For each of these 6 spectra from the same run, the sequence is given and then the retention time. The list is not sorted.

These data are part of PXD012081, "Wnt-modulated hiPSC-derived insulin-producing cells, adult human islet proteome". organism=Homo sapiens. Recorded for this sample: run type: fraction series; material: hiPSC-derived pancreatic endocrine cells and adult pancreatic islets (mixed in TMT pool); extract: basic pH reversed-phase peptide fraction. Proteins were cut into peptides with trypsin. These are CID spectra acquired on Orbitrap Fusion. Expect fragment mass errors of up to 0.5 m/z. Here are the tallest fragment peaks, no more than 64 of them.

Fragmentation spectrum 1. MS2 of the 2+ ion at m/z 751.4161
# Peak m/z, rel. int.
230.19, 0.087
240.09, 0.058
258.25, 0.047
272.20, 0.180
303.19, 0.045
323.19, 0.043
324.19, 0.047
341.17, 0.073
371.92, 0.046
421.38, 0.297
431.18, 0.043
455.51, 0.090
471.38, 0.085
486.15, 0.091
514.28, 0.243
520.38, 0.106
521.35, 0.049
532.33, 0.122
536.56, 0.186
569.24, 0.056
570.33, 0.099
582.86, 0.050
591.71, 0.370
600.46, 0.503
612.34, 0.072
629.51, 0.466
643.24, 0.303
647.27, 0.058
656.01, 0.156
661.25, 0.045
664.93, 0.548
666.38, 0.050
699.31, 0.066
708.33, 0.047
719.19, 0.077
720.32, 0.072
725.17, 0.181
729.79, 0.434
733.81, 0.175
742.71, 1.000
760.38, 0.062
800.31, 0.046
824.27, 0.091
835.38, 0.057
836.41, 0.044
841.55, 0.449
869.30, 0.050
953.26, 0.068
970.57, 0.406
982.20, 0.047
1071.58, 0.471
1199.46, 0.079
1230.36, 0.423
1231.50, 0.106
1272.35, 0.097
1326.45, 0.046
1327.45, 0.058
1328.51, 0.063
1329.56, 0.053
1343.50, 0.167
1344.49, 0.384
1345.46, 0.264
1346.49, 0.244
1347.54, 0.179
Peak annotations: {"y(2)": 272.20, "y(3)": 629.51, "y(5)": 841.55, "y(5)++": 421.38, "y(6)": 970.57, "y(6)++": 486.15, "y(7)": 1071.58, "y(7)++": 536.56, "y(8)++": 600.46, "y(9)++": 664.93, "b(2)": 303.19, "b(3)": 431.18, "b(4)": 532.33, "b(5)": 661.25, "b(6)": 760.38, "y(3)-NH3": 612.34, "b(4)-H2O": 514.28, "b(5)-H2O": 643.24, "prec-H2O++": 742.71}
Ranking:
1. (ac)-MEQTEVLK(tmt)PR (confidence 99%)
RT (min): 62.0

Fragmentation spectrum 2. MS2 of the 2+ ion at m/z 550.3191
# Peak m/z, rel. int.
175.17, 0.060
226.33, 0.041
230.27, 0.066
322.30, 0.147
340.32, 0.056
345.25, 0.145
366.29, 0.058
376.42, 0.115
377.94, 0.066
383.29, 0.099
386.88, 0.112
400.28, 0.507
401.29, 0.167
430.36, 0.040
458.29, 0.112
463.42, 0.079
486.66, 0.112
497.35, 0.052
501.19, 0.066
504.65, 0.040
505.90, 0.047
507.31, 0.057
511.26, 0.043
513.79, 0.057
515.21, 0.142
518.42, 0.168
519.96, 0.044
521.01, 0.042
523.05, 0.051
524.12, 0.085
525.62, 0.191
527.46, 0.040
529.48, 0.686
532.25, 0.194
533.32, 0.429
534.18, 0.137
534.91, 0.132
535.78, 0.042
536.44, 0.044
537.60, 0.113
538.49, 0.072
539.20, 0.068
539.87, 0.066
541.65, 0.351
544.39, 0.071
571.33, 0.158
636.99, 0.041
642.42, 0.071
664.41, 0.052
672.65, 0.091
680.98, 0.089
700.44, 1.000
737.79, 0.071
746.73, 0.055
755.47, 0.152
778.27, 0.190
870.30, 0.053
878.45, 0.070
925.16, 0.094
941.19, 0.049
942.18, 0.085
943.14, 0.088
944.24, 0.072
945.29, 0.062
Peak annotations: {"y(1)": 175.17, "y(3)": 400.28, "y(4)": 529.48, "y(5)": 642.42, "y(6)": 755.47, "b(1)": 345.25, "b(2)": 458.29, "b(3)": 571.33, "b(4)": 700.44, "y(3)-NH3": 383.29, "y(4)-H2O": 511.26, "a(2)": 430.36, "prec-H2O++": 541.65, "y(3) M+1": 401.29}
Ranking:
1. (tmt)-DILEPQR (confidence 99%)
RT (min): 43.0

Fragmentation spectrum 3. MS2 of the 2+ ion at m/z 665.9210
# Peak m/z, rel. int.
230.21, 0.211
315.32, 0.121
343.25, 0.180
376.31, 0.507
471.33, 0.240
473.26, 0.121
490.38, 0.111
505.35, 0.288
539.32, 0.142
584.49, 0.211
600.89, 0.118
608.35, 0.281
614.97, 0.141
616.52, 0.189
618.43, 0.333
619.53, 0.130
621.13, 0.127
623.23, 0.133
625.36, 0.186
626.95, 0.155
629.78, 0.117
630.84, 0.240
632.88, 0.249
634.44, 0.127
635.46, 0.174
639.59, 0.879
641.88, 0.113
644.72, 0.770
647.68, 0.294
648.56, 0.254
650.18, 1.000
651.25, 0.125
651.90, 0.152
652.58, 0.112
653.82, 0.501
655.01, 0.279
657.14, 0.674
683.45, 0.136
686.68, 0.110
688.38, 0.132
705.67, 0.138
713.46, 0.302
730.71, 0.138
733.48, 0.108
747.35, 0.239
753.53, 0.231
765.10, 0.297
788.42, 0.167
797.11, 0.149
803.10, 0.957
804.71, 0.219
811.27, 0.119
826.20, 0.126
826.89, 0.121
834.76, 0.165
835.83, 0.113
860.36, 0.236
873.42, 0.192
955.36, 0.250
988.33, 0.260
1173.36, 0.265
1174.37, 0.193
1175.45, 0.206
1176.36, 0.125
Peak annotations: {"y(1)": 376.31, "y(2)": 505.35, "y(3)": 618.43, "y(4)": 747.35, "b(1)": 343.25, "b(2)": 471.33, "b(3)": 584.49, "b(4)": 713.46, "a(1)": 315.32, "prec-H2O++": 657.14, "y(3) M+1": 619.53}
Ranking:
1. (tmt)-LQLELEK(tmt) (confidence 90%)
2. (tmt)-LQLLEEK(tmt) (confidence 10%)
The evidence is split between these peptides.
RT (min): 116.0

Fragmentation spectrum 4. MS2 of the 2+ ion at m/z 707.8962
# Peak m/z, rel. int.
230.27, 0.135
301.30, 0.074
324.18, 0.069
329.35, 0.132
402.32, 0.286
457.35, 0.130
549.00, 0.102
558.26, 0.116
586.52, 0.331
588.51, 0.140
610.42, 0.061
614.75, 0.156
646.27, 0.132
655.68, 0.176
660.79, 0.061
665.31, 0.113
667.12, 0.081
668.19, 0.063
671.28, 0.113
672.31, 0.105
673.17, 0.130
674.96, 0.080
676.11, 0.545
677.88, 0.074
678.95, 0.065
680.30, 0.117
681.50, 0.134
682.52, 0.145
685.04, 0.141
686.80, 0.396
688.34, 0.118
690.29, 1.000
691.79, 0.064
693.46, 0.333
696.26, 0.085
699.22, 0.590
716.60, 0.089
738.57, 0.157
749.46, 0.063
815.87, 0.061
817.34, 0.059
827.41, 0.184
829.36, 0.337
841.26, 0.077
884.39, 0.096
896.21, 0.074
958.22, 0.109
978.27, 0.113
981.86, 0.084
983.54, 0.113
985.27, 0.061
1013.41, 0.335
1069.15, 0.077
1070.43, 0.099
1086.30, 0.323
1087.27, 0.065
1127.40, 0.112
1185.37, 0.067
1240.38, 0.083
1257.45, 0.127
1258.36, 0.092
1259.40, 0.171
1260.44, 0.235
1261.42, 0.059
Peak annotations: {"y(4)": 402.32, "y(6)": 588.51, "y(7)": 716.60, "y(8)": 829.36, "y(10)": 1086.30, "b(1)": 329.35, "b(2)": 457.35, "b(3)": 586.52, "b(5)": 827.41, "b(6)": 884.39, "b(7)": 1013.41, "b(8)": 1070.43, "b(9)": 1127.40, "b(4)-H2O": 681.50, "b(4)-NH3": 682.52, "a(1)": 301.30, "a(3)": 558.26, "a(4)": 671.28, "y(10) M+1": 1087.27}
Ranking:
1. (tmt)-VQELQGEGGIR (confidence 99%)
RT (min): 48.5

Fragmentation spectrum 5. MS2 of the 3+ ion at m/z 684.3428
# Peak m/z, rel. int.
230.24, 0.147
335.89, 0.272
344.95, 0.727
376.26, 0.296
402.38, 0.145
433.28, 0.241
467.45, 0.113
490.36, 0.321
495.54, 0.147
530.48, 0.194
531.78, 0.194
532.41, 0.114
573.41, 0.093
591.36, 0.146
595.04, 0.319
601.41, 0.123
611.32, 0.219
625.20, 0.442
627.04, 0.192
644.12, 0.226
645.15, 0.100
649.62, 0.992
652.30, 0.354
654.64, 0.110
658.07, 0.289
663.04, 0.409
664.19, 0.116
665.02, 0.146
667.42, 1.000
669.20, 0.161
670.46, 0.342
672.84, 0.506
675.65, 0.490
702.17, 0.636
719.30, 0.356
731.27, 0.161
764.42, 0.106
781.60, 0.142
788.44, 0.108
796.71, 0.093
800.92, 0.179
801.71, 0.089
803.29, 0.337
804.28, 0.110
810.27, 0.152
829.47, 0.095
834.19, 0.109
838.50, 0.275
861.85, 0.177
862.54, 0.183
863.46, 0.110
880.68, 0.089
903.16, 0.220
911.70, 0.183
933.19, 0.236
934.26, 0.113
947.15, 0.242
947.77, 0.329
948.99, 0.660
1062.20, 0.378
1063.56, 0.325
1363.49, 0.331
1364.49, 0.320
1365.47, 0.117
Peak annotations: {"y(1)": 376.26, "y(2)": 433.28, "y(3)": 490.36, "y(4)": 591.36, "y(5)++": 344.95, "y(6)": 803.29, "y(6)++": 402.38, "y(7)++": 495.54, "y(13)++": 861.85, "b(5)": 834.19, "b(6)": 933.19, "b(7)++": 531.78, "b(8)++": 625.20, "b(9)": 1363.49, "b(11)++": 781.60, "b(12)++": 810.27, "b(13)++": 838.50, "y(12)-H2O++": 788.44, "b(12)-H2O++": 800.92, "b(13)-H2O++": 829.47, "y(6) M+1": 804.28, "b(6) M+1": 934.26, "b(9) M+1": 1364.49}
Ranking:
1. (tmt)-VEDTC(cam)VEWDPTGGK(tmt) (confidence 99%)
RT (min): 100.0

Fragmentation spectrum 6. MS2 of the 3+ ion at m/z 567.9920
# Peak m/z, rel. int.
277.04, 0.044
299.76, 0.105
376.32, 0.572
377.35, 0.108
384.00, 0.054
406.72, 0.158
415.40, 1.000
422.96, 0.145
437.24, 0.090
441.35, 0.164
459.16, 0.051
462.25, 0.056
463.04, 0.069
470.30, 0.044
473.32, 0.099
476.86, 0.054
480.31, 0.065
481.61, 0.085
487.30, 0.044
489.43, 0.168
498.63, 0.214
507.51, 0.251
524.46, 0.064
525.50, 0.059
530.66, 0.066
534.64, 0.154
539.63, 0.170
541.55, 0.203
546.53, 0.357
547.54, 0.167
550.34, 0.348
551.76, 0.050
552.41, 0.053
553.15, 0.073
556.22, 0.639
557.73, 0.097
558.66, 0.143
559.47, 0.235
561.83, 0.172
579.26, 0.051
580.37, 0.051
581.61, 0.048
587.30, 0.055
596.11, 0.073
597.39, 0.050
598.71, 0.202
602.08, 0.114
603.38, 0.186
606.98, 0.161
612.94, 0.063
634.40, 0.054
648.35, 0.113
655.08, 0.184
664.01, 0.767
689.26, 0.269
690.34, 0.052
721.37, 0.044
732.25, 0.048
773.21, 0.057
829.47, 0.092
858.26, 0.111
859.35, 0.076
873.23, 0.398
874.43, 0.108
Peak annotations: {"y(1)": 376.32, "y(2)": 489.43, "y(3)": 603.38, "y(5)": 829.47, "y(5)++": 415.40, "y(7)++": 507.51, "b(4)": 689.26, "b(6)": 873.23, "b(6)++": 437.24, "b(8)++": 550.34, "b(10)++": 664.01, "y(1) M+1": 377.35, "b(4) M+1": 690.34}
Ranking:
1. (tmt)-IMQSPSPENLK(tmt) (confidence 99%)
RT (min): 90.6